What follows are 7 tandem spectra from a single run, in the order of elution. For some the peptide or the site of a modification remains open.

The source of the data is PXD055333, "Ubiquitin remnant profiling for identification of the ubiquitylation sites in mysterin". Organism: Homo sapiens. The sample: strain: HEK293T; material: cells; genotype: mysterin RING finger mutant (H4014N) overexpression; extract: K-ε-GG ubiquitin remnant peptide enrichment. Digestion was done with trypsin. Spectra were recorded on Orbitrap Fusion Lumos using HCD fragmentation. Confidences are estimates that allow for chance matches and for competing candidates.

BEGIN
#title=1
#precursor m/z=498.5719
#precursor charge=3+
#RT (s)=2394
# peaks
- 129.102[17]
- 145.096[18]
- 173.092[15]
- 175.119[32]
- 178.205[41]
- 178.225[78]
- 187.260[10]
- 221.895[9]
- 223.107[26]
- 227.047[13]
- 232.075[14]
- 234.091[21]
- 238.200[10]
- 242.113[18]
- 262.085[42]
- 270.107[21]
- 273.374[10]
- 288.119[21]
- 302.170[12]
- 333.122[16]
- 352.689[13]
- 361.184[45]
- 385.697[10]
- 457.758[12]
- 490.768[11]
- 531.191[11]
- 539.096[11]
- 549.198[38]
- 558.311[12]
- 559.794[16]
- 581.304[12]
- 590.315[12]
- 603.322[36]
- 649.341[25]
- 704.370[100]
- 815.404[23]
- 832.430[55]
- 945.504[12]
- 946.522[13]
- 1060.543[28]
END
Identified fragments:
175.119 y1
361.184 y3
603.322 y4
302.170 y4^2
704.370 y5
352.689 y5^2
832.430 y6
945.504 y7
1060.543 y8
581.304 y9^2
262.085 b2
333.122 b3
549.198 b5
815.404 y6-NH3
531.191 b5-H2O
234.091 a2
145.096 AT-CO internal
173.092 AT internal
232.075 C(+57.02)A internal
270.107 ATD-H2O internal
288.119 ATD internal
Putative peptide: TC(+57.02)ATDLQTK(+114.04)ADR
Assignment confidence: secure
Molecular formula: C58H100N20O24S; Monoisotopic mass: 1492.6940 Da; Taxon: Homo sapiens

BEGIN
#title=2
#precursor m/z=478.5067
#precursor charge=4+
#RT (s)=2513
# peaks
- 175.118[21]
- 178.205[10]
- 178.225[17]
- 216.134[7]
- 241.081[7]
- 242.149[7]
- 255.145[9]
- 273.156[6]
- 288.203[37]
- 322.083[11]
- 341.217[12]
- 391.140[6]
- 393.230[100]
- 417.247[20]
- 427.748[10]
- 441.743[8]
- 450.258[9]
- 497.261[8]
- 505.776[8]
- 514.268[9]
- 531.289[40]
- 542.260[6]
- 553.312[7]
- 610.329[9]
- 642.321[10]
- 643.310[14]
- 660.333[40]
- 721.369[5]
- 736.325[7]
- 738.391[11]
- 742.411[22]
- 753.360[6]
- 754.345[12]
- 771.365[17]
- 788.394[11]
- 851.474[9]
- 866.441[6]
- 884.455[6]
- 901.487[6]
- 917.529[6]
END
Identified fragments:
175.118 y1
288.203 y2
417.247 y3
531.289 y4
660.333 y5
788.394 y6
273.156 b3
441.743 b8^2
505.776 b9^2
514.268 y4-NH3
642.321 y5-H2O
643.310 y5-NH3
771.365 y6-NH3
884.455 y7-NH3
255.145 b3-H2O
497.261 b9-NH3^2
553.312 b10-H2O^2
216.134 SK internal
242.149 QL internal
341.217 VQL internal
610.329 PGK(+114.04)NV internal
738.391 PGK(+114.04)NVQ internal
Putative peptide: GSKPGK(+114.04)NVQLQENEIR
Assignment confidence: probable
Other contenders: GSK(+114.04)PGKNVQLQENEIR (outside chance)
Molecular formula: C79H135N27O28; Monoisotopic mass: 1909.9970 Da; Taxon: Homo sapiens

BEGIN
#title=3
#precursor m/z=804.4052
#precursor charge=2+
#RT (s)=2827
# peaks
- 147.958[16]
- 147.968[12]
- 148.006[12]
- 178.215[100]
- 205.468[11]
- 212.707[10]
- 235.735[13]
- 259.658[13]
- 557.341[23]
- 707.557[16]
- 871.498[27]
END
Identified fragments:
557.341 y4
871.498 y8
Putative peptide: NTESSAFGGSLPAK(+114.04)K
Assignment confidence: uncertain
Other contenders: NTESSAFGGSLPAKK(+114.04) (outside chance)

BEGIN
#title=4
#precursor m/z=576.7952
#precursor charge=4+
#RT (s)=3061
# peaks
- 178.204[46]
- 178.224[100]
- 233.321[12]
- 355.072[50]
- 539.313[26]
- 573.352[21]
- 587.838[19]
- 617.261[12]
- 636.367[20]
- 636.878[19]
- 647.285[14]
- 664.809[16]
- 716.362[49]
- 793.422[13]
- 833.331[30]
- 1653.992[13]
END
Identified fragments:
573.352 y4
539.313 y9^2
587.838 y10^2
636.367 y11^2
833.331 b7
Putative peptide: TDSREDEISPPPPNPVVK(+114.04)GR
Assignment confidence: probable
Molecular formula: C97H158N30O35; Monoisotopic mass: 2303.1506 Da; Taxon: Homo sapiens

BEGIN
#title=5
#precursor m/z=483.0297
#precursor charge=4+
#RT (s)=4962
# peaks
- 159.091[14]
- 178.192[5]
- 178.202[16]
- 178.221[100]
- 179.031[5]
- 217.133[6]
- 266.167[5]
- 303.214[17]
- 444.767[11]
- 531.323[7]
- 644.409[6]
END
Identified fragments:
303.214 y2
531.323 y4
266.167 y4^2
644.409 y5
444.767 y7^2
159.091 imm W
Putative peptide: IGIK(+114.04)ESLWPFLIDKR
Assignment confidence: probable
Molecular formula: C91H145N23O23; Monoisotopic mass: 1928.0884 Da; Taxon: Homo sapiens

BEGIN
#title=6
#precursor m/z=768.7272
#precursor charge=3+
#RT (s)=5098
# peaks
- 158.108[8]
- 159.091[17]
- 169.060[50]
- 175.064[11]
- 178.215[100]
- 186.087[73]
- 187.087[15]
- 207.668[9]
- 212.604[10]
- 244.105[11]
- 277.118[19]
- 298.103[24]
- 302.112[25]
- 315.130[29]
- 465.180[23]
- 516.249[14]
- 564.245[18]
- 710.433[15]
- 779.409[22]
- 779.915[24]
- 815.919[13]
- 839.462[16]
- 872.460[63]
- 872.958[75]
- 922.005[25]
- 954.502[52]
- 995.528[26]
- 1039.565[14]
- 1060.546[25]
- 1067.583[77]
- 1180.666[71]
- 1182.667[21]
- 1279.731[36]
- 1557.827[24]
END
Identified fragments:
710.433 y5
839.462 y6
954.502 y7
1067.583 y8
1180.666 y9
1279.731 y10
1557.827 y12
779.409 y12^2
872.460 y13^2
922.005 y14^2
995.528 y15^2
186.087 b2
315.130 b3
169.060 b2-NH3
298.103 b3-NH3
277.118 EF internal
302.112 WD internal
465.180 WDY internal
564.245 VWDY internal
159.091 imm W
779.915 y12^2+i
872.958 y13^2+i
Putative peptide: GQEFVWDYVILDEAHK(+114.04)IK
Assignment confidence: secure
Molecular formula: C107H158N26O31; Monoisotopic mass: 2303.1586 Da; Taxon: Homo sapiens

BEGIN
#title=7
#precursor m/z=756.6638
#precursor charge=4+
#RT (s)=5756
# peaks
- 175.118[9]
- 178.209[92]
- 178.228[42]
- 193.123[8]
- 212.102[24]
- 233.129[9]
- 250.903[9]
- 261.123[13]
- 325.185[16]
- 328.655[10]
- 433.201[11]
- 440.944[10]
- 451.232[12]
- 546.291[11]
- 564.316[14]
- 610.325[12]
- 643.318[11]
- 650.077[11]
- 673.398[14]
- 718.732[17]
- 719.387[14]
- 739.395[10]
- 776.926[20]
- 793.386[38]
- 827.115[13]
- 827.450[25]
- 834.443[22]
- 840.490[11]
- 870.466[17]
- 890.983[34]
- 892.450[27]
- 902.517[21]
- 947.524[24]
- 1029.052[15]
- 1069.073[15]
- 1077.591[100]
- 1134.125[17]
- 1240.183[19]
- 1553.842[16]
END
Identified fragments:
175.118 y1
673.398 y6
776.926 y13^2
834.443 y14^2
890.983 y15^2
947.524 y16^2
1029.052 y17^2
1077.591 y18^2
718.732 y18^3
1134.125 y19^2
546.291 b5
870.466 b8
1069.073 y18-NH3^2
212.102 PN internal
233.129 PY-CO internal
261.123 PY internal
325.185 PNL internal
Putative peptide: LGLDFPNLPYLIDGTHK(+114.04)ITQSNAILR
Assignment confidence: probable
Molecular formula: C137H219N37O40; Monoisotopic mass: 3022.6240 Da; Taxon: Homo sapiens